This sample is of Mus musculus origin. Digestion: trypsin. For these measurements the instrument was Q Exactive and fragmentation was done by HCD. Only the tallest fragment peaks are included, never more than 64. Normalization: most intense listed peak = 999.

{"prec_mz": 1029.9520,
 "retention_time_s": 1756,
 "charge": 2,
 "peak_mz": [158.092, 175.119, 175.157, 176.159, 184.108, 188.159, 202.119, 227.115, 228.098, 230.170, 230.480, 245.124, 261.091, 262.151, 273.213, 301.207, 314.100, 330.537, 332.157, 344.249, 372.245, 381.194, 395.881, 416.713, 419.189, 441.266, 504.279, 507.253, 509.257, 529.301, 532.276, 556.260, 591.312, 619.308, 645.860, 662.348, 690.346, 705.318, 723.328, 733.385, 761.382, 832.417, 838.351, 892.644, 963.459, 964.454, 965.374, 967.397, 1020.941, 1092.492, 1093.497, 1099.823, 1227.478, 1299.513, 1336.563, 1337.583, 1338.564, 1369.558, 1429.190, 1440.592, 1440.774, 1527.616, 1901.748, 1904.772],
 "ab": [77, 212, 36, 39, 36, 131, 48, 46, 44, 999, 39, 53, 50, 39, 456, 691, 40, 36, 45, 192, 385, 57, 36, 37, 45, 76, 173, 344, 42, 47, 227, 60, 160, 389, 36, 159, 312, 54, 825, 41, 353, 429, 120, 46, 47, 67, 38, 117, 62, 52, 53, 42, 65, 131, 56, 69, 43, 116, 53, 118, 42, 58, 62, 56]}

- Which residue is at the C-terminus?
  It is arginine (R).

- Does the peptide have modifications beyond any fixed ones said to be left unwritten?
  Yes, it is modified: a TMT 6/10/11-plex tag on the N-terminus and carbamidomethylation on C3.

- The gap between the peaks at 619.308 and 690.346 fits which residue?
  A gap of 71.038 fits alanine (A), residue mass 71.037.

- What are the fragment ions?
  158.092 (y1-NH3+), 175.119 (y1+), 230.170 (tag ion), 245.124 (y2-NH3+), 261.091 (int. ME), 262.151 (y2+), 273.213 (a1+), 301.207 (b1+), 332.157 (y3-NH3+), 344.249 (a2+), 372.245 (b2+), 419.189 (y4-NH3+), 504.279 (a3+), 507.253 (y5+), 532.276 (b3+), 591.312 (a4+), 619.308 (b4+), 662.348 (a5+), 690.346 (b5+), 705.318 (y7-H2O+), 723.328 (y7+), 733.385 (a6+), 761.382 (b6+), 832.417 (b7+), 838.351 (y8+), 963.459 (b8+), 967.397 (y9+), 1020.941 (precursor-H2O++), 1227.478 (y11+), 1336.563 (b11+), 1369.558 (y13+), 1440.592 (y14+), 1527.616 (y15+)

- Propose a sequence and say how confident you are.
  [+229.1629]-AAC[+57.0215]SAAAMEEDSEASSSR
Confidence: 99%

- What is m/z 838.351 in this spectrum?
  It is y8+ at m/z 838.351: the last 8 residues (DSEASSSR), charge 1+.